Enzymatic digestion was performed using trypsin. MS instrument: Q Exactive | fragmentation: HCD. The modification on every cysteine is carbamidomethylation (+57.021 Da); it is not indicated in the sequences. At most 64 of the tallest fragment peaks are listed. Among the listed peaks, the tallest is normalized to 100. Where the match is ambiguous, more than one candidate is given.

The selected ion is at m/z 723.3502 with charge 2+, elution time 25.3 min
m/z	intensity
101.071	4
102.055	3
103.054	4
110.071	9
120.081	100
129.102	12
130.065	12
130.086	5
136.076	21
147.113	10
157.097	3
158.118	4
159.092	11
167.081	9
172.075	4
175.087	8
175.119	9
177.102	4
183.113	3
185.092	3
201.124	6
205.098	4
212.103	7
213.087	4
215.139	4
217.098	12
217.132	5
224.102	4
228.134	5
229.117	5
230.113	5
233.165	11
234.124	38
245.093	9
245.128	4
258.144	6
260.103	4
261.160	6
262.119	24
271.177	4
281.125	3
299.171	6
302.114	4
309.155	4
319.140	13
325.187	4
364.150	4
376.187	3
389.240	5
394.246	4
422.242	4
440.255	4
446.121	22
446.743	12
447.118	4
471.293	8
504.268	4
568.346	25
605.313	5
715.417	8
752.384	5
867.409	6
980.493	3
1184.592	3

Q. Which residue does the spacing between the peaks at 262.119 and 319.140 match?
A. Gap of 57.021 observed, consistent with residue mass 57.021 for glycine (G).

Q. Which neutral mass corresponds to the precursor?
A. 1444.686 Da; that is (m/z − 1.00728) times 2.

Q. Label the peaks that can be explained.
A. 102.055 = imm. E, 120.081 = imm. F, 129.102 = y1-H2O, 130.086 = y1-NH3, 147.113 = y1, 177.102 = int FG-CO, 201.124 = int LD-CO, 205.098 = int FG, 229.117 = int LD, 233.165 = int FL-CO, 234.124 = a2, 245.093 = b2-NH3, 258.144 = y2-H2O, 261.160 = int FL, 262.119 = b2, 302.114 = b3-NH3, 319.140 = b3, 364.150 = int DFT, 376.187 = int FLD, 389.240 = y3, 504.268 = y4, 605.313 = y5, 752.384 = y6, 867.409 = y7, 980.493 = y8, 1184.592 = y10

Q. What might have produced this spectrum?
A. NFGFLDFTDLEK - 0.99

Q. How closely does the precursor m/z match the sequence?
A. Error in ppm: -1.1 (calculated m/z 723.3510).

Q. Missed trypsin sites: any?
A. No.